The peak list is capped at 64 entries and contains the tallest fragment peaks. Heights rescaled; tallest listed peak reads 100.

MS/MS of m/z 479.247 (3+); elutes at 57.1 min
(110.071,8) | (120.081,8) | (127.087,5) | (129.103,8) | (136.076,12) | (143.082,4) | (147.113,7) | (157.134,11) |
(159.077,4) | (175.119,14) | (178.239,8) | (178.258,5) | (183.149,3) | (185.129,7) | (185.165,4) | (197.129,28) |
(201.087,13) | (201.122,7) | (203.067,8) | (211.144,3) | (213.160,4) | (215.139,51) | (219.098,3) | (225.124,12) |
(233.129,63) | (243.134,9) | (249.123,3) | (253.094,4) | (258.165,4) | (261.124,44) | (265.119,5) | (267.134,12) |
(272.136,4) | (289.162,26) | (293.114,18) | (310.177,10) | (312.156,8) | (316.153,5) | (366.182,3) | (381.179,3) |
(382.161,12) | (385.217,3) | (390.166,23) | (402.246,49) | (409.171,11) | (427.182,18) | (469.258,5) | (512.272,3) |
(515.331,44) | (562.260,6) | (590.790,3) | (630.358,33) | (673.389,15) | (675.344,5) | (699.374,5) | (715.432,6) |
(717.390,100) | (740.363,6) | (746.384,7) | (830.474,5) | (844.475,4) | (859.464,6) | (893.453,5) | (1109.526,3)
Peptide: AALADTFALHDYK - very likely, 90%
Modified residues: none
Elemental formula: C66H98N16O20
Intensity explained: 10%
Cleavages seen: 9 of 12
Protein match: Uncharacterized protein (Moth_0641, Q2RKS0)
Precursor neutral mass: 1434.719 Da
Order not shown by the fragments: D5-T6, H10-D11
Explained peaks:
136.076,immonium Y
310.177,y2
129.103,y1-H2O
120.081,immonium F
110.071,immonium H
746.384,y6
147.113,y1
562.260,y4
675.344,y5
893.453,y7
143.082,b2
590.790,y10 2+
1109.526,y9

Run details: The sample under study is from Moorella thermoacetica ATCC 39073. Proteolysis was carried out with trypsin. Measured on Orbitrap Fusion Lumos (HCD).